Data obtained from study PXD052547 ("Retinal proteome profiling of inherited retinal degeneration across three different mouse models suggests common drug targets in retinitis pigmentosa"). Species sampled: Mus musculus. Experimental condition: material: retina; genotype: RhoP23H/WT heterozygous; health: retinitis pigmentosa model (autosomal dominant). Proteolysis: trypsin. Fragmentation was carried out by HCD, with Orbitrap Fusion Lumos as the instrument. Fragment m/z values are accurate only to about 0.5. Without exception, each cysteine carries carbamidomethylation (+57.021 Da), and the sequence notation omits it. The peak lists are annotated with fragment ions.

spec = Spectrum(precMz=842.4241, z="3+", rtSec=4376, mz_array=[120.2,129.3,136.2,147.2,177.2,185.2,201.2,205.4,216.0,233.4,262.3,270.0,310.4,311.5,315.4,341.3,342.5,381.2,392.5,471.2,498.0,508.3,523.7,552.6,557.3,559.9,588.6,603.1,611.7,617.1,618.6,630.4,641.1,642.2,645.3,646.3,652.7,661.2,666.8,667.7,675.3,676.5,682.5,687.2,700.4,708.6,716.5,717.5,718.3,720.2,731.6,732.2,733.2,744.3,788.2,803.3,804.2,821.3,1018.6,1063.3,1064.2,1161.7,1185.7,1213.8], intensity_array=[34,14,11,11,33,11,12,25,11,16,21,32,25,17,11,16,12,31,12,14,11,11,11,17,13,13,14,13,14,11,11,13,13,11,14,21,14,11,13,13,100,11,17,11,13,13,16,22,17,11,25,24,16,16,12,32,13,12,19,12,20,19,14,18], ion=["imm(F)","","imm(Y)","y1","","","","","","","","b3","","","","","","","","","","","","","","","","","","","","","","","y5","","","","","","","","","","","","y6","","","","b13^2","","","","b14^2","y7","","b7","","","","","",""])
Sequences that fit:
* VGLVEWHPTTNNILFSAGYDYK picked at isotope +1, probability 40%
* VGLVEWHPTTN(deam)NILFSAGYDYK, probability 25%
* VGLVEWHPTTNN(deam)ILFSAGYDYK, probability 20%
Protein: Coronin-2B (Coro2b, Q8BH44); Species: Mus musculus; Precursor neutral mass: 2524.250 Da (M+1 peak)